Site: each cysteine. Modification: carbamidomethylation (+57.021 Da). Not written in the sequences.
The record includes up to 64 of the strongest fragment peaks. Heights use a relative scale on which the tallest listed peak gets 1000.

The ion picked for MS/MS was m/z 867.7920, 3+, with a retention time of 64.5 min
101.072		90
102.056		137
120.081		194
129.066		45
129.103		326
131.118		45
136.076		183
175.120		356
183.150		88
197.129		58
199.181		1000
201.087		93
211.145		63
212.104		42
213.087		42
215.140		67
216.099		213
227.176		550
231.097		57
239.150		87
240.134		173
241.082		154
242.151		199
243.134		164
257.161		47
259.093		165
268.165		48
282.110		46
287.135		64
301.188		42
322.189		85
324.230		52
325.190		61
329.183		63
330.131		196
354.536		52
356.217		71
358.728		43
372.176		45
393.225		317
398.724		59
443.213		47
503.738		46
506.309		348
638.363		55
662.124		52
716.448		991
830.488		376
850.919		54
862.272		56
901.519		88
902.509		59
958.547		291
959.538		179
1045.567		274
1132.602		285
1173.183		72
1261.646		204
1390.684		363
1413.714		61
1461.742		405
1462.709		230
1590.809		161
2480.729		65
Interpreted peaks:
m/z 175.120: y1
m/z 322.189: y2
m/z 393.225: y3
m/z 506.309: y4
m/z 716.448: y6
m/z 358.728: y6 2+
m/z 830.488: y7
m/z 901.519: y8
m/z 958.547: y9
m/z 1045.567: y10
m/z 1132.602: y11
m/z 1261.646: y12
m/z 1390.684: y13
m/z 1461.742: y14
m/z 227.176: b2
m/z 356.217: b3
m/z 850.919: b17 2+
m/z 199.181: a2
m/z 129.066: internal-GA
m/z 183.150: internal-PI-CO
m/z 201.087: internal-EA
m/z 211.145: internal-PI
m/z 212.104: internal-NP
m/z 215.140: internal-LE-CO
m/z 216.099: internal-ASG
m/z 231.097: internal-EE-CO
m/z 241.082: internal-EE-H2O
m/z 242.151: internal-LQ
m/z 243.134: internal-LE
m/z 257.161: internal-QK
m/z 259.093: internal-EE
m/z 287.135: internal-ASGA
m/z 324.230: internal-PII
m/z 325.190: internal-NPI
m/z 329.183: internal-KAE
m/z 330.131: internal-EEA
m/z 372.176: internal-LEE
m/z 443.213: internal-LEEA
m/z 101.072: immonium Q
m/z 102.056: immonium E
m/z 120.081: immonium F
Peptide: LLEEASGALQKAEESSGANPIIAFR
Est. probability: 0.99
Modified residues: none
Molecular formula: C113H185N31O39
Monoisotopic mass: 2600.3446 Da
Precursor error: +3.7 ppm
Explained intensity: 79%
Backbone bonds with an ion: 15 of 24
Source protein: Diguanylate cyclase (GGDEF) domain protein (FUT82_10850, A0A0B7GT23)
Order not shown by the fragments: E4-K11, P20-I21

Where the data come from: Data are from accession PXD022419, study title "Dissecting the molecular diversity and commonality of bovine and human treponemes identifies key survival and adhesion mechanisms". Sample details: material: cell pellet. The digesting enzyme was trypsin. The measurements were made on Q Exactive.